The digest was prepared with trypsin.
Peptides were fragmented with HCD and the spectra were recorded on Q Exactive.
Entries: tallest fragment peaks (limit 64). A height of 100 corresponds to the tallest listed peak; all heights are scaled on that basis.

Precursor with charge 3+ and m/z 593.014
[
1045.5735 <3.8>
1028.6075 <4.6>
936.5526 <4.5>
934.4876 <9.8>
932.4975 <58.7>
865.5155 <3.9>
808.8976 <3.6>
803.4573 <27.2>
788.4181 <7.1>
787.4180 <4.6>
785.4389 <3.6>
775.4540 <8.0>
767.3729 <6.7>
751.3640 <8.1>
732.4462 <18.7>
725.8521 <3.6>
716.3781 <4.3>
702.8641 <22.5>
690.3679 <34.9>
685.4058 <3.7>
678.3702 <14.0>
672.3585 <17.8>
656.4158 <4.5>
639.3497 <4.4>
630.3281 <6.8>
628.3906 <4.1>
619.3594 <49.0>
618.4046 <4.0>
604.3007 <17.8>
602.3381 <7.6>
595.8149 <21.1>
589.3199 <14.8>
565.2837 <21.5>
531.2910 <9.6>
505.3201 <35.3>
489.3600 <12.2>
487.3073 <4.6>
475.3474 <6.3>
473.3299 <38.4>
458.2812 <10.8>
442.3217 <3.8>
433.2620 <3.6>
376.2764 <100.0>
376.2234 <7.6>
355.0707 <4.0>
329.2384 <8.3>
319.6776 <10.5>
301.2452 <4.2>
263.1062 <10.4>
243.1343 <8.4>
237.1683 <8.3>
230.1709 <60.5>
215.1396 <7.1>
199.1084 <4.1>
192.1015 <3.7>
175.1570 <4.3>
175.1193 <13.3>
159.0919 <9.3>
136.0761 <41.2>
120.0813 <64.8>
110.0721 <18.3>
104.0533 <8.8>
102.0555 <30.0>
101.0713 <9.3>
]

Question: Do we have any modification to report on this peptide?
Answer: Yes. To report: a TMT 6/10/11-plex tag on the N-terminus and a TMT 6/10/11-plex tag on K11.

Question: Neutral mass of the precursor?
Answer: Take the m/z, subtract 1.00728, multiply what remains by 3, and you get 1776.020 Da.

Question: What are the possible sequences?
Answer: [TMT6plex]-VEMTLEILNEK[TMT6plex] (confidence 99%)

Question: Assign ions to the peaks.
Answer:
  102.0555 imm E
  104.0533 imm M
  215.1396 internal-TL
  230.1709 intact tag
  243.1343 internal-LE
  301.2452 a1
  329.2384 b1
  376.2764 y1
  458.2812 b2
  487.3073 y2-H2O
  505.3201 y2
  589.3199 b3
  602.3381 y3-NH3
  619.3594 y3
  672.3585 b4-H2O
  690.3679 b4
  716.3781 y10-NH3²⁺
  732.4462 y4
  775.4540 a5
  785.4389 b5-H2O
  803.4573 b5
  932.4975 b6
  1045.5735 b7

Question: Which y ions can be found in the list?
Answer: y1, y2, y3 and y4.

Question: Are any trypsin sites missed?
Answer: None were missed.

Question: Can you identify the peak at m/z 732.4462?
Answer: m/z 732.4462 is labelled y4, which refers to the last 4 residues (LNEK), charge 1+.